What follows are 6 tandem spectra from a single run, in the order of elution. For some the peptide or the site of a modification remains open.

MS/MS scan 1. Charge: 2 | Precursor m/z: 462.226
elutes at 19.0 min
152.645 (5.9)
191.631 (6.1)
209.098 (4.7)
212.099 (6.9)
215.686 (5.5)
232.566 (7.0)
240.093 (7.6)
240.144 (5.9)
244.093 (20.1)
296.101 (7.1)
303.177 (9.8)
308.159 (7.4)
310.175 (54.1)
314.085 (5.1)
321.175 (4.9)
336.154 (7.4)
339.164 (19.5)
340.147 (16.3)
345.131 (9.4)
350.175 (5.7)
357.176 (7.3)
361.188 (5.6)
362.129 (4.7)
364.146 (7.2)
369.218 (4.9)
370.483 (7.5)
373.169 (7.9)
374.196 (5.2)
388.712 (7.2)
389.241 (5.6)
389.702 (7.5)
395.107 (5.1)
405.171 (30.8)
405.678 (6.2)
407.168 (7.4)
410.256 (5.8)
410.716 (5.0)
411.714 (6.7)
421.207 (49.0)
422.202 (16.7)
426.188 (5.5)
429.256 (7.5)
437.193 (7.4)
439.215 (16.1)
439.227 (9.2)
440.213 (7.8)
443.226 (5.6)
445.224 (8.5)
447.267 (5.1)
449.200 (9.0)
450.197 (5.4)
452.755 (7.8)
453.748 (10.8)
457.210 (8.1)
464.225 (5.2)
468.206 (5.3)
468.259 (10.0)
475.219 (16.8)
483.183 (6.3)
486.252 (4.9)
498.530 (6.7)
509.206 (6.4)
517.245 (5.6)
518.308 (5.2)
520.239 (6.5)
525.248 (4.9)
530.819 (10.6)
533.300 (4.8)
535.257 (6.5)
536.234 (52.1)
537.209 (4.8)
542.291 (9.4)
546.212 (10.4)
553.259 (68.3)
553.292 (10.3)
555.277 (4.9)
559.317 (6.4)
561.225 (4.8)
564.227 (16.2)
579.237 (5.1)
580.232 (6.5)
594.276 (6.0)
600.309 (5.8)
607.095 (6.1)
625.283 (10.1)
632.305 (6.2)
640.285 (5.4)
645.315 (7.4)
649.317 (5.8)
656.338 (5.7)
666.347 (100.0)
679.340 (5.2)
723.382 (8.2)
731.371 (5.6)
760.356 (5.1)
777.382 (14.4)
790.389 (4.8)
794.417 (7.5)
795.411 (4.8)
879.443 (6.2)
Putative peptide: EQLNEYK
Assignment confidence: near certain, 99%
Bond coverage: 5 of 6; Observed mass: 922.437 Da
Matched peaks:
mz,ion
310.175,y2
439.215,y3
553.259,y4
666.347,y5
794.417,y6
421.207,y3-H2O
535.257,y4-H2O
536.234,y4-NH3
649.317,y5-NH3
777.382,y6-NH3
240.093,b2-H2O
468.206,b4-NH3
339.164,internal LNE-H2O
357.176,internal LNE
520.239,internal LNEY

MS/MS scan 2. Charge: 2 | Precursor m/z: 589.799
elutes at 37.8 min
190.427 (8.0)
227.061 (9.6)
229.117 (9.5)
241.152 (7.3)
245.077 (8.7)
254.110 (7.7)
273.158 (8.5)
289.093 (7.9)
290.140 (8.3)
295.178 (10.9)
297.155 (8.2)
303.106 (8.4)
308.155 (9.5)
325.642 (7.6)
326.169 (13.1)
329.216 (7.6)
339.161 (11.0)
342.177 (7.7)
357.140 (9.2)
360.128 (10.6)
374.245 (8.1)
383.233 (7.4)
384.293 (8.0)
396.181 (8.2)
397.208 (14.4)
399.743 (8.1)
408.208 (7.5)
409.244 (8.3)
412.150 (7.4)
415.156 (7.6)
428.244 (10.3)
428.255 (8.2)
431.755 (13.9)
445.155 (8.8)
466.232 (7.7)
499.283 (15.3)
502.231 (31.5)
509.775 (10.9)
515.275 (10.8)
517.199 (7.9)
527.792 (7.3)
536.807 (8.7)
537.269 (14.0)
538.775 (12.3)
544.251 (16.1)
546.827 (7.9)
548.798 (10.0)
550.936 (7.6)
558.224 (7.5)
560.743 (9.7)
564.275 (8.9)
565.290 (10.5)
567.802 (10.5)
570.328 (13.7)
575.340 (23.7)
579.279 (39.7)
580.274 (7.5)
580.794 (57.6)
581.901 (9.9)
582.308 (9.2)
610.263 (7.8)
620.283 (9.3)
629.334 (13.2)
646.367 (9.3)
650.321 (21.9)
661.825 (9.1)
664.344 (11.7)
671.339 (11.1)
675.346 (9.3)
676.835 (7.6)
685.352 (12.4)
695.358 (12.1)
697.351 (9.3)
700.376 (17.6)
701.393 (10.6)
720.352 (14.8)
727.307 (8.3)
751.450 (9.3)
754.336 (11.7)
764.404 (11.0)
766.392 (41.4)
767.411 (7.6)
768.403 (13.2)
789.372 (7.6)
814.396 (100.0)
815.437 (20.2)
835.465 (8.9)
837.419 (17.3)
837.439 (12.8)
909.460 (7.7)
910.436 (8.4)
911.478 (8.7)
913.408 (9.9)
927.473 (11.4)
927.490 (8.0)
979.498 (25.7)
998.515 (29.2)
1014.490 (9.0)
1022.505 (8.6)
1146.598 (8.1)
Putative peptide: QAAAAAC[Carbamidomethyl]QLFK
Assignment confidence: likely, 65%
Observed mass: 1177.583 Da
Matched peaks:
mz,ion
695.358,y5
766.392,y6
837.419,y7
979.498,y9
342.177,b4
254.110,b3-NH3
396.181,b5-NH3
466.232,b6-H2O
754.336,b8-H2O
1014.490,b10-H2O
580.794,parent-H2O^2

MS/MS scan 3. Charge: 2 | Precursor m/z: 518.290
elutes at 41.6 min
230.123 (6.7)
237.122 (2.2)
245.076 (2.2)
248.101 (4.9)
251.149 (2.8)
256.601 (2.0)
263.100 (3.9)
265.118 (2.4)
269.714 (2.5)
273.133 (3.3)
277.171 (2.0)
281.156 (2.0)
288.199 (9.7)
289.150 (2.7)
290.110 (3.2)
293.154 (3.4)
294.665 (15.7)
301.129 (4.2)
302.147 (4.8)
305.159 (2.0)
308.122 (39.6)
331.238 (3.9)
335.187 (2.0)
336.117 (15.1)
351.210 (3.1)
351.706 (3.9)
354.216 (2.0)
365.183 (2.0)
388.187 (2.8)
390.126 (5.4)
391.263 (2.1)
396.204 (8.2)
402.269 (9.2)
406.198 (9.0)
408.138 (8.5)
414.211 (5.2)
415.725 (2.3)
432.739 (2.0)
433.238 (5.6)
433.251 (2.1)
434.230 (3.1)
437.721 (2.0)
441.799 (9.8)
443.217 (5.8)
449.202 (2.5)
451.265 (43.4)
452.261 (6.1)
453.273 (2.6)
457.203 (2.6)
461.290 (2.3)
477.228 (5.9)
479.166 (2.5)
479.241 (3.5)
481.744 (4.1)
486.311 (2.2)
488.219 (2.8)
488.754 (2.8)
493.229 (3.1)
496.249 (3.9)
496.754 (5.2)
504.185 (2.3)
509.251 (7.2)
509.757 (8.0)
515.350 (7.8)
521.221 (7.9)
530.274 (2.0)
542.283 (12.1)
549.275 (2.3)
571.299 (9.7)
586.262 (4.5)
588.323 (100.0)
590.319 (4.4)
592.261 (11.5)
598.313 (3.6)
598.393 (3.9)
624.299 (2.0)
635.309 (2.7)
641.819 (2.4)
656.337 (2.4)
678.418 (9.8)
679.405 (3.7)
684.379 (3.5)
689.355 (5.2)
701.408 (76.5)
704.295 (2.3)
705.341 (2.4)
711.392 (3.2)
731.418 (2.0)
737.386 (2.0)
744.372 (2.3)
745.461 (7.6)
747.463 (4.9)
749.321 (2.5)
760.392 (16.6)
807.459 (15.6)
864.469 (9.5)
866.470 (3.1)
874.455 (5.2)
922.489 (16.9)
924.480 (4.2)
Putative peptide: LDEYIAIAK
Assignment confidence: very likely, 90%
Bond coverage: 6 of 8; Observed mass: 1034.565 Da
Matched peaks:
mz,ion
331.238,y3
402.269,y4
515.350,y5
678.418,y6
807.459,y7
922.489,y8
521.221,b4
705.341,b6
493.229,a4
Apparently also in the isolation window: QFAFVHMR, charge 2, m/z 518.26; its peaks: y3 443.217, y4 542.283, y5 689.355, y6 760.392

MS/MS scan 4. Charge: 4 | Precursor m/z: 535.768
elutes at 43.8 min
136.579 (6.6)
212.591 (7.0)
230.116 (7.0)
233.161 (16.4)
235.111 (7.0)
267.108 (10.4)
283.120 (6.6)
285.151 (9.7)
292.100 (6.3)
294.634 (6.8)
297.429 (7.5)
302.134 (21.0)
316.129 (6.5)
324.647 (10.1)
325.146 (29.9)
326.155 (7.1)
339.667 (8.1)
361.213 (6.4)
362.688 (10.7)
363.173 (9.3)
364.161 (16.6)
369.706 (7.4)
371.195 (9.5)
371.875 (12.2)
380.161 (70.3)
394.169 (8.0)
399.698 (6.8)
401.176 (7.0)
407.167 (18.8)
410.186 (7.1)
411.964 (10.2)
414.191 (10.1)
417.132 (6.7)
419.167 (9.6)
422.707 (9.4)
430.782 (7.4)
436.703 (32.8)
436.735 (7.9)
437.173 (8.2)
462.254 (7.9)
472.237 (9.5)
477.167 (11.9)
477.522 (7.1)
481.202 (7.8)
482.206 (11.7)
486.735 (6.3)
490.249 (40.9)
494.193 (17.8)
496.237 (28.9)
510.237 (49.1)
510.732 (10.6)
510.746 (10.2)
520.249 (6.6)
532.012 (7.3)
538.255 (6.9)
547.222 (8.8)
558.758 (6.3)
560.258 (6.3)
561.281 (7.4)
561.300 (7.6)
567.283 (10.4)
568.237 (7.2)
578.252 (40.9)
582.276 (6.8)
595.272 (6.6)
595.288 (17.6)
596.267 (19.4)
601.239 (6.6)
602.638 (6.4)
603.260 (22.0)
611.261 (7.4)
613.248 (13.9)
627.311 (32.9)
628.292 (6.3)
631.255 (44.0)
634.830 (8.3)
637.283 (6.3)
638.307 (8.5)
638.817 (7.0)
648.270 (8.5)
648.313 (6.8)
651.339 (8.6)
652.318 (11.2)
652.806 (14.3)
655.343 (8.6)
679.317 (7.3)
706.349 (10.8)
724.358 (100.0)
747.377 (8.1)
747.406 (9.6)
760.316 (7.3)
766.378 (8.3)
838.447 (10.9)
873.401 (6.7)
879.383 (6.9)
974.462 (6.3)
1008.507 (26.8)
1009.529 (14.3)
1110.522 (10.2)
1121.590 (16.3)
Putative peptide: FADGSAVVQSGDTAVMVTAVSK
Assignment confidence: toss-up, 45%
Observed mass: 2139.043 Da
Matched peaks:
mz,ion
1121.590,y11
561.300,y11^2
747.377,b8
316.129,b3-H2O

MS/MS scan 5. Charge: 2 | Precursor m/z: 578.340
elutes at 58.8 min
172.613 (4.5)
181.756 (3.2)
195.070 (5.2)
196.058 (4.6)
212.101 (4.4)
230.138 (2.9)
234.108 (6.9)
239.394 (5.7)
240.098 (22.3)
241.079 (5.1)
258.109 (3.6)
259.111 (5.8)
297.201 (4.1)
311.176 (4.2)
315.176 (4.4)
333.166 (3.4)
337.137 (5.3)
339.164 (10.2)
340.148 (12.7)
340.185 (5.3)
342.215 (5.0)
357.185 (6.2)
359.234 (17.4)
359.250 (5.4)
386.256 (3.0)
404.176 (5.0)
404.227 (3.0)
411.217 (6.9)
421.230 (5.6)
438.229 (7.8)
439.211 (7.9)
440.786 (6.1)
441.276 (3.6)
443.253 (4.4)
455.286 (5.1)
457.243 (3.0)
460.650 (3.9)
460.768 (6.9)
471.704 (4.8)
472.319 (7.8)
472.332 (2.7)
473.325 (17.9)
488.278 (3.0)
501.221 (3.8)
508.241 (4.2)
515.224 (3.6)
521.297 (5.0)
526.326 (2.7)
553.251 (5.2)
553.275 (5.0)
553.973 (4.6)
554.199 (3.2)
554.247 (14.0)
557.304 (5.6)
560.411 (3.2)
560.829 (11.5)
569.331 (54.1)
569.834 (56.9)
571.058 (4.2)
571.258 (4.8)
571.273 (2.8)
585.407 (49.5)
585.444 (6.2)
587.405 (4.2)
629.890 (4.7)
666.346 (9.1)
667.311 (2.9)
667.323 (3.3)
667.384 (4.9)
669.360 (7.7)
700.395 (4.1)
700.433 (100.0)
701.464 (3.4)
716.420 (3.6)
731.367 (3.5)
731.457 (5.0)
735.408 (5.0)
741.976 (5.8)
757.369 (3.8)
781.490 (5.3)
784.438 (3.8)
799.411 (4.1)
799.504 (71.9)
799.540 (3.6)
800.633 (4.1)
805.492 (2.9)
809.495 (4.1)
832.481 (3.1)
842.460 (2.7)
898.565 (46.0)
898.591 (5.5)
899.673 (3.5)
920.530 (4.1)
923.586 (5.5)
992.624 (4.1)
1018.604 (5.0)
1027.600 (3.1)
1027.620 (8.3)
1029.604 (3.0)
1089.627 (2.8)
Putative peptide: QEVVDLLLAR
Assignment confidence: near certain, 99%
Bond coverage: 7 of 9; Observed mass: 1154.665 Da
Matched peaks:
mz,ion
359.234,y3
472.319,y4
585.407,y5
700.433,y6
799.504,y7
898.565,y8
1027.620,y9
258.109,b2
571.273,b5
342.215,y3-NH3
781.490,y7-H2O
440.786,y8-H2O^2
441.276,y8-NH3^2
240.098,b2-H2O
241.079,b2-NH3
339.164,b3-H2O
340.148,b3-NH3
438.229,b4-H2O
439.211,b4-NH3
553.251,b5-H2O
554.247,b5-NH3
666.346,b6-H2O
667.323,b6-NH3
569.331,parent-H2O^2
569.834,parent-NH3^2
455.286,internal DLLL

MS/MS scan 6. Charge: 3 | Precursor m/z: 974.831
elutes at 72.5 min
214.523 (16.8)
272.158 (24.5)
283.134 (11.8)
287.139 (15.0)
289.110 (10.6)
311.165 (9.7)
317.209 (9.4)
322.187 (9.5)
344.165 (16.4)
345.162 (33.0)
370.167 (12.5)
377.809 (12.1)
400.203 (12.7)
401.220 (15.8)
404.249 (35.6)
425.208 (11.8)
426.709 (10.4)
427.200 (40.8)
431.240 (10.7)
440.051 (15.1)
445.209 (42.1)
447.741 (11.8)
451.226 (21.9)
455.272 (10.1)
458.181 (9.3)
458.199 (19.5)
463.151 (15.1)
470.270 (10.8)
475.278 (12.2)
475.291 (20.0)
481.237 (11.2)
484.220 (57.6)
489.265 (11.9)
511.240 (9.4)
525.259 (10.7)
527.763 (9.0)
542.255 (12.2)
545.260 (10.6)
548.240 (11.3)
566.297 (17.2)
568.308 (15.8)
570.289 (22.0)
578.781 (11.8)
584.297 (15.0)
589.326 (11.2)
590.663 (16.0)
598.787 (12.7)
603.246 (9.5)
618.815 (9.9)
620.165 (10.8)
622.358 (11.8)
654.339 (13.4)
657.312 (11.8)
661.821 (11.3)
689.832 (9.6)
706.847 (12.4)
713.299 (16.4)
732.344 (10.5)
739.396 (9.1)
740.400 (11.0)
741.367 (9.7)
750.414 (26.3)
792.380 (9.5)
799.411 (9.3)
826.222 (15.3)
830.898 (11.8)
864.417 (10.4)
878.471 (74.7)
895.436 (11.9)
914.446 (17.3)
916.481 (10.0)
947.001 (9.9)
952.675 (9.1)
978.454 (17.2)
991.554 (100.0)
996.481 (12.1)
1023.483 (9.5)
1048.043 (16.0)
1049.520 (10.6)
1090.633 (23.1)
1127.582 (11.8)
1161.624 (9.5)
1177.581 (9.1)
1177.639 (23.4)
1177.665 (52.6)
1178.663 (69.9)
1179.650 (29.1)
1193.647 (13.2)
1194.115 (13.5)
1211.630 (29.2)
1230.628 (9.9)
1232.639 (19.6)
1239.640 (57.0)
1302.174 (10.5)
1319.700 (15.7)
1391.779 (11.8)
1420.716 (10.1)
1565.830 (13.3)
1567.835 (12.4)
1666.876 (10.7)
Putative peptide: [Acetyl]-MLGTGPAAATTAATTSSNVSVLQQFASGLK
Assignment confidence: very likely, 90%
Bond coverage: 13 of 29; Observed mass: 2921.471 Da
Matched peaks:
mz,ion
404.249,y4
475.291,y5
622.358,y6
750.414,y7
878.471,y8
991.554,y9
1090.633,y10
1177.665,y11
589.326,y11^2
739.396,y14^2
1239.640,y26^2
287.139,b2
344.165,b3
445.209,b4
741.367,b8
1230.628,y26-H2O^2
427.200,b4-H2O
484.220,b5-H2O
895.436,b10-H2O
996.481,b11-H2O
272.158,internal LGT
1178.663,y11 13C

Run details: organism=Homo sapiens. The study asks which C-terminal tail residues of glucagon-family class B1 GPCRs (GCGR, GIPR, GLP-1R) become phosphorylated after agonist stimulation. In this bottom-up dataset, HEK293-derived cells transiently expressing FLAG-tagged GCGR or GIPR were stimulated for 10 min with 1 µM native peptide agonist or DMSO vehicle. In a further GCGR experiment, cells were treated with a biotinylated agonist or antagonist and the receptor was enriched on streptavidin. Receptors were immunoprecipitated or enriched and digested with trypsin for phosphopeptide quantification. The sample: strain: FreeStyle 293-F; material: cells; treatment: biotinylated GCGR agonist; dose: 1 µM; time: 10 min. The digest was prepared with trypsin.